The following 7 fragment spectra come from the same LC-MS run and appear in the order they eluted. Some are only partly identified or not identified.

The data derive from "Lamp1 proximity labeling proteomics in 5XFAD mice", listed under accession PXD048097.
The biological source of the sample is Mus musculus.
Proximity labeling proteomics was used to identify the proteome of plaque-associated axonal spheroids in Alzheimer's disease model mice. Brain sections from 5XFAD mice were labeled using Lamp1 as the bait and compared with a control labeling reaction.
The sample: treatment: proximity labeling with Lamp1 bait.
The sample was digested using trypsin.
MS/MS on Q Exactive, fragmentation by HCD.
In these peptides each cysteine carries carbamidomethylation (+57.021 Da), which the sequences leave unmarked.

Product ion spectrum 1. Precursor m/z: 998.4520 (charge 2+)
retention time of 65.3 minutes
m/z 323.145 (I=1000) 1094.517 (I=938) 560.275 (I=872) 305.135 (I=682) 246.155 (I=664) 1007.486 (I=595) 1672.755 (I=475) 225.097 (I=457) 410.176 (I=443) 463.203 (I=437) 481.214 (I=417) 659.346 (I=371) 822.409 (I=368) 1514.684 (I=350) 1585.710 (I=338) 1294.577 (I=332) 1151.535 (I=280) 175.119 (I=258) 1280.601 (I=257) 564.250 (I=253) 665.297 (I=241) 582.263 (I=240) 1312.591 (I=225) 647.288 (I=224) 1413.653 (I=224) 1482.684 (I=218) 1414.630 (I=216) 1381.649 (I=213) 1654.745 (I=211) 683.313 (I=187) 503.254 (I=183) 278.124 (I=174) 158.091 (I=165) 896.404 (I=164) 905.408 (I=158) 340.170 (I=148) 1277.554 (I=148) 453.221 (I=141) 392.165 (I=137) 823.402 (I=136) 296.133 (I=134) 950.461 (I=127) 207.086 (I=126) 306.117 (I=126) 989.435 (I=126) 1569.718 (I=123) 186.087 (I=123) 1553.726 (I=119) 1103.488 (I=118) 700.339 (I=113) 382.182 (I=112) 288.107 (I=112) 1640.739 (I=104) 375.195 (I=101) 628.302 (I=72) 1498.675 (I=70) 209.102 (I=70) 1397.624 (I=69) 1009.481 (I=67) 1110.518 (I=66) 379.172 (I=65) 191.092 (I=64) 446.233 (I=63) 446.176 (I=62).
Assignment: HSVGICGSDVHYWEHGR
Probability: 0.45
Peak identities:
| m/z | ion |
|---|---|
| 1672.755 | y14 |
| 225.097 | b2 |
| 481.214 | y4-NH3 |
| 1294.577 | b12-H2O |
| 175.119 | y1 |
| 1312.591 | b12 |
| 1654.745 | y14-H2O |
| 158.091 | y1-NH3 |
| 207.086 | b2-H2O |
| 1498.675 | b13 |

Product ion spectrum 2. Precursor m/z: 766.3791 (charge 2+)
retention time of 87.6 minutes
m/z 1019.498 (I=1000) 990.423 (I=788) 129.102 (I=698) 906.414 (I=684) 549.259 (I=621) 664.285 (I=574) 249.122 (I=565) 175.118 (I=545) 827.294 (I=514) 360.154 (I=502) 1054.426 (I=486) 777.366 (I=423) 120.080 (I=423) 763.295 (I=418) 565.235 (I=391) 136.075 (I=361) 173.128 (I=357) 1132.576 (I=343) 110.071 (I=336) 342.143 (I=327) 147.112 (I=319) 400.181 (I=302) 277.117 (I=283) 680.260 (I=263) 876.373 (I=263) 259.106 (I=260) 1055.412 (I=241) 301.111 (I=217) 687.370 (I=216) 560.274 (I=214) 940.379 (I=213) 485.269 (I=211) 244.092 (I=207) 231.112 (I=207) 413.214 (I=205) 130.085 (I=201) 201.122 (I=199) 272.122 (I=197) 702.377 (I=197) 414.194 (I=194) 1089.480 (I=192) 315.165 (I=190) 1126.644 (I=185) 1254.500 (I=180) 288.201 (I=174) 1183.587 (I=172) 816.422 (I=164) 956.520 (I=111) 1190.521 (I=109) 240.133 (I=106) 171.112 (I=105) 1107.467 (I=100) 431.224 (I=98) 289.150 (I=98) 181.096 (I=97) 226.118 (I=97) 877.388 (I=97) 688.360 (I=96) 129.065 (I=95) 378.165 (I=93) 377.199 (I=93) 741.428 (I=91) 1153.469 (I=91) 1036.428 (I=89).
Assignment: VGDQIIEIN(deam)GESTR
Probability: 0.99
PTMs: deamidation on N9 | Chemical formula: C63H106N18O26
Peak identities:
| m/z | ion |
|---|---|
| 1019.498 | y9 |
| 129.102 | a2 |
| 906.414 | y8 |
| 549.259 | y5 |
| 664.285 | y6 |
| 175.118 | y1 |
| 777.366 | y7 |
| 1132.576 | y10 |
| 400.181 | b4 |
| 301.111 | int GDQ |
| 272.122 | b3 |
| 414.194 | int GDQI |

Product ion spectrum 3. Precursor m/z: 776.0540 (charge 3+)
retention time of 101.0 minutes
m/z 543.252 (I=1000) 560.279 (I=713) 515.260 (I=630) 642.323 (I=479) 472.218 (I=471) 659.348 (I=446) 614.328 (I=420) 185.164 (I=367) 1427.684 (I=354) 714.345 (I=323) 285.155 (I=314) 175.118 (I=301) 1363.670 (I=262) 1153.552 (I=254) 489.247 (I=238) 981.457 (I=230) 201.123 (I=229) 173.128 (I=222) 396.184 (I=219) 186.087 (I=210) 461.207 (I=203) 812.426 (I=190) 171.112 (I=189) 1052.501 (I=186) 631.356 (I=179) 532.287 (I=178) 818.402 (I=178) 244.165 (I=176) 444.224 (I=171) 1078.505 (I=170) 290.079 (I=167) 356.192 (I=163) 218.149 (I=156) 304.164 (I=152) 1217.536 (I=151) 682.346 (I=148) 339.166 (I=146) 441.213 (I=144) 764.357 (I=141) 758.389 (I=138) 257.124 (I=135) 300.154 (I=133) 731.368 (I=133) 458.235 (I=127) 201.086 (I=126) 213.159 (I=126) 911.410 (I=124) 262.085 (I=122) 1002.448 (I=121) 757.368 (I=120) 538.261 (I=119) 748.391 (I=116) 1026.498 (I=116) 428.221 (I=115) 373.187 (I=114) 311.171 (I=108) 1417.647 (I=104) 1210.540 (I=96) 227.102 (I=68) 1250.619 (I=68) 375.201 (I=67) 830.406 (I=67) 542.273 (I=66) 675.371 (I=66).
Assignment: LVCEGQVLPEM(ox)EIHLQTDAK
Probability: 0.40
Peak identities:
| m/z | ion |
|---|---|
| 185.164 | a2 |
| 1427.684 | y12 |
| 714.345 | y12++ |
| 201.123 | y2-NH3 |
| 812.426 | y7 |
| 218.149 | y2 |
| 682.346 | y12-CH4SO++ |
| 213.159 | b2 |
| 373.187 | b3 |
| 675.371 | y6 |

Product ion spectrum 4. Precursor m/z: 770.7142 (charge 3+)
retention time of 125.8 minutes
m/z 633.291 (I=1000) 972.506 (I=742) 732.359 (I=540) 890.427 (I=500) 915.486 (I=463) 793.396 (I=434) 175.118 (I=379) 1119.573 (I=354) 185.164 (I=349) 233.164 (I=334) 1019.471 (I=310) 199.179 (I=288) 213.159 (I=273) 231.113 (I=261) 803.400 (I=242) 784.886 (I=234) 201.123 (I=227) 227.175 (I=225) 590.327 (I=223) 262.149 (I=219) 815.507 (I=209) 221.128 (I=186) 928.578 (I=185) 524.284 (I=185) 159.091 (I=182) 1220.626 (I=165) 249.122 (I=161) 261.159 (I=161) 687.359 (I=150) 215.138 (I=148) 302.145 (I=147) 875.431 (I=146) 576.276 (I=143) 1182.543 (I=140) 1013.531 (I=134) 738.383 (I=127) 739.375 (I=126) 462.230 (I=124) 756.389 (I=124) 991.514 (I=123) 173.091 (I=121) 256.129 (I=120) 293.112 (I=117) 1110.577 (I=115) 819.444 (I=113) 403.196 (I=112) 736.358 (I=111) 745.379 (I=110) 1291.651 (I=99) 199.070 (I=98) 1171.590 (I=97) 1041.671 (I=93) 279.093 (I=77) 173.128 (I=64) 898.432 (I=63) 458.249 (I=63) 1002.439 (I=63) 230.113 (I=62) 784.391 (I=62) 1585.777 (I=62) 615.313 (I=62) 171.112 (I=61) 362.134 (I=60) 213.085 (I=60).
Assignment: FLSDVYPDGFK(fo)GHTLTLSER
Probability: 0.35
Peak identities:
| m/z | ion |
|---|---|
| 793.396 | y14++ |
| 175.118 | y1 |
| 233.164 | a2 |
| 784.886 | y14-NH3++ |
| 261.159 | b2 |
| 687.359 | y12++ |
| 1013.531 | y9 |
| 819.444 | y7 |
| 736.358 | y13-NH3++ |
| 784.391 | y14-H2O++ |
| 1585.777 | y14 |

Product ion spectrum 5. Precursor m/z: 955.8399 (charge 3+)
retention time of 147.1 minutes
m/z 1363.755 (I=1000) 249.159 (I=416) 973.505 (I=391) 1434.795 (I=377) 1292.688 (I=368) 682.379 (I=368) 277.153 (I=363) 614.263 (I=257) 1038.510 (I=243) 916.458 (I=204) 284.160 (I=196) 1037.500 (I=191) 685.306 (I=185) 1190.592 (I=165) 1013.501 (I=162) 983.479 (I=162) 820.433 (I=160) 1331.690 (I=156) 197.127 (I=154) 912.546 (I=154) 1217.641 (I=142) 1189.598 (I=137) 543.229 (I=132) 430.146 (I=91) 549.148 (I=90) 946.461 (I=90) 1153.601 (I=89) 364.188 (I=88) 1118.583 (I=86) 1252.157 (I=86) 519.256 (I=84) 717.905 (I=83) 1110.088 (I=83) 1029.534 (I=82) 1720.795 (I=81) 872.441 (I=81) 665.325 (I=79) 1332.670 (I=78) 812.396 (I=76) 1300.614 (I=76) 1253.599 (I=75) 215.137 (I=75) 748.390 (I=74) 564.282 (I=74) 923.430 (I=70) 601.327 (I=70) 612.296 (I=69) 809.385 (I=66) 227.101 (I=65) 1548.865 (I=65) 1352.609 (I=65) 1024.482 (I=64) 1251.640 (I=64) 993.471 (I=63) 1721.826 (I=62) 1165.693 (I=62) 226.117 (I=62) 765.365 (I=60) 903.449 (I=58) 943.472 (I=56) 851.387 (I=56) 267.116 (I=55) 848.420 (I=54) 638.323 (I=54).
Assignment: YLSPVSAEGAQGGTIAPMTGTIEK(me)VFVK
Probability: 0.30
Alternative assignments: YLSPVSAEGAQGGTIAPMTGTIE(me)KVFVK - 0.05
The doubt is over which residue is modified.
Peak identities for the first candidate:
| m/z | ion |
|---|---|
| 1363.755 | y12 |
| 249.159 | a2 |
| 1434.795 | y13 |
| 682.379 | y12++ |
| 277.153 | b2 |
| 284.160 | int SPV |
| 197.127 | y3++ |
| 1153.601 | y23++ |
| 364.188 | b3 |
| 717.905 | y13++ |
| 1110.088 | y22++ |
| 1300.614 | b14-H2O |

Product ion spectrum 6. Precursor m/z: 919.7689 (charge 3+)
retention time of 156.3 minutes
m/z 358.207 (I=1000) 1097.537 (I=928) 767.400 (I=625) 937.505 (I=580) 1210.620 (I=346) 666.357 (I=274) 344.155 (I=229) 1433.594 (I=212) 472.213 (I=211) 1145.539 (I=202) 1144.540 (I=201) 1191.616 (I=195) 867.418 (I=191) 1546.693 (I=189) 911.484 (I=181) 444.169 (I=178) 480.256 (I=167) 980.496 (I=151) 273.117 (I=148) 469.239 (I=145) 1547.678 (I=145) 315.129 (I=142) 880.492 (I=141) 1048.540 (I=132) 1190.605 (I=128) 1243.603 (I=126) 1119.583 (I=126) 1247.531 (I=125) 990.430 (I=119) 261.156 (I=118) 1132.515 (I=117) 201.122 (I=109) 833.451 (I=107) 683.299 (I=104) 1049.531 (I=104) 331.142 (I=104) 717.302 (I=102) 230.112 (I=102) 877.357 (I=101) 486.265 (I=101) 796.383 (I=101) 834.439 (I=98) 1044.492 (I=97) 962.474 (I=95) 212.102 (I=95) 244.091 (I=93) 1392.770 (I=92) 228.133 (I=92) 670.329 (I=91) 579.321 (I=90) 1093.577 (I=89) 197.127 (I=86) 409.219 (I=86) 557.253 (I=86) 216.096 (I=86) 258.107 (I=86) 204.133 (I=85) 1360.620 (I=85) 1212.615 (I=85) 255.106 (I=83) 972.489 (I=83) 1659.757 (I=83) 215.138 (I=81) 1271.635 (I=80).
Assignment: ADQELLM(ox)YSHDNIICGITSVAFSR picked at isotope +1
Probability: 0.90
PTMs: oxidation on M7 | Chemical formula: C118H186N32O40S2
Peak identities:
| m/z | ion |
|---|---|
| 1097.537 | y10 |
| 767.400 | y7 |
| 937.505 | y9 |
| 1210.620 | y11 |
| 666.357 | y6 |
| 1433.594 | b12 |
| 1546.693 | b13 |
| 444.169 | b4 |
| 480.256 | y4 |
| 315.129 | b3 |
| 880.492 | y8 |
| 331.142 | int ICG |
| 717.302 | b12++ |
| 670.329 | b6 |
| 579.321 | y5 |
| 409.219 | y3 |
| 557.253 | b5 |
| 1659.757 | b14 |

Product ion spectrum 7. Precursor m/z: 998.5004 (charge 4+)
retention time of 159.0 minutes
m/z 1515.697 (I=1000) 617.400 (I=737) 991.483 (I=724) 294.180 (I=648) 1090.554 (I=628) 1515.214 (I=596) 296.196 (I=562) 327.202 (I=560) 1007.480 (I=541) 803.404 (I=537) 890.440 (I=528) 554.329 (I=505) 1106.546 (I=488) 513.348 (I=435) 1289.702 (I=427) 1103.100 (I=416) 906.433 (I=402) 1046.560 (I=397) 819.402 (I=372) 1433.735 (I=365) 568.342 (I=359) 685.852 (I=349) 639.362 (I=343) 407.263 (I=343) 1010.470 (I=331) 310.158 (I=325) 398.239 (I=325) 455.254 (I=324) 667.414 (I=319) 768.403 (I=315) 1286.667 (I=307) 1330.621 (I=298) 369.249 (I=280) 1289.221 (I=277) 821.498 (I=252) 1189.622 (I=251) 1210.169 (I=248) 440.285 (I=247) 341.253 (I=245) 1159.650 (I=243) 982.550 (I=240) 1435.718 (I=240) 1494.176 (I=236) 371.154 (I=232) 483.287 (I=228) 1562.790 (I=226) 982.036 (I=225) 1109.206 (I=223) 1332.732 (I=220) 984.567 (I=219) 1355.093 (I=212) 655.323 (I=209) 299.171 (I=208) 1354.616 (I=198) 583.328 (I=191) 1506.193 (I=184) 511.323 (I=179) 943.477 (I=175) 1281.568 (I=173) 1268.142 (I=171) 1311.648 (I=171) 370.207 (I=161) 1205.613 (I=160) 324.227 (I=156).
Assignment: AIAIAAGVPVVPGTDSPISSLHEAHEFSNTYGFPIIFK with a calcium ion in place of two protons (+37.947 Da) (unlocalised)
Probability: 0.40
Peak identities:
| m/z | ion |
|---|---|
| 617.400 | y5 |
| 294.180 | y2 |
| 1515.214 | y27++ |
| 296.196 | int VPV |
| 327.202 | int AIAA |
| 1433.735 | y12 |
| 568.342 | b7 |
| 407.263 | y3 |
| 1010.470 | y27+++ |
| 667.414 | b8 |
| 1286.667 | y11 |
| 369.249 | b4 |
| 821.498 | y7 |
| 440.285 | b5 |
| 341.253 | a4 |
| 1562.790 | y13 |
| 984.567 | y8 |
| 299.171 | int AAGV |
| 1506.193 | y27-H2O++ |
| 511.323 | b6 |
| 324.227 | int PII |